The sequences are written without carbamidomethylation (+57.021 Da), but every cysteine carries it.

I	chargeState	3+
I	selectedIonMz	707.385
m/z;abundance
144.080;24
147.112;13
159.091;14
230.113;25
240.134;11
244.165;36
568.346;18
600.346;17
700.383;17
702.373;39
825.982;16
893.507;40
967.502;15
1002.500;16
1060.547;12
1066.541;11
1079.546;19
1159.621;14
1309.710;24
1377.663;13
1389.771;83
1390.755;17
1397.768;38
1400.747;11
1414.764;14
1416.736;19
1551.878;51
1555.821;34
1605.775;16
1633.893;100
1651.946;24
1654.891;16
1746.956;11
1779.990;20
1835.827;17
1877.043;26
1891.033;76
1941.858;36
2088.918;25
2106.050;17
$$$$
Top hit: TQGSLPFPSPSKPVEPLNPK
Est. probability: 0.90
PTMs: none; Molecular formula: C97H154N24O29; Intensity explained: 37%; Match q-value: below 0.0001; Protein: Podocin (NPHS2, Q9NP85); Organism: Homo sapiens; Measured neutral mass: 2119.133 Da; Stretches of unproven order: T1-Q2, G3-L5, P6-F7, P8-K12, P13-E15, P16-N18
Peak labels: {"147.112": "y1", "230.113": "b2", "244.165": "y2", "568.346": "y5", "893.507": "y8", "1389.771": "y13", "1633.893": "y15", "1891.033": "y18"}

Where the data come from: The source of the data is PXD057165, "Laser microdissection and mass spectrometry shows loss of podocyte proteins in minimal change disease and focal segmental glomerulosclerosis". The biological source of the sample is Homo sapiens. Experimental condition: material: kidney glomeruli (laser-microdissected, FFPE biopsy); clinical group: membranous nephropathy. The protein sample was treated with trypsin for digestion. Instrument used: Q Exactive.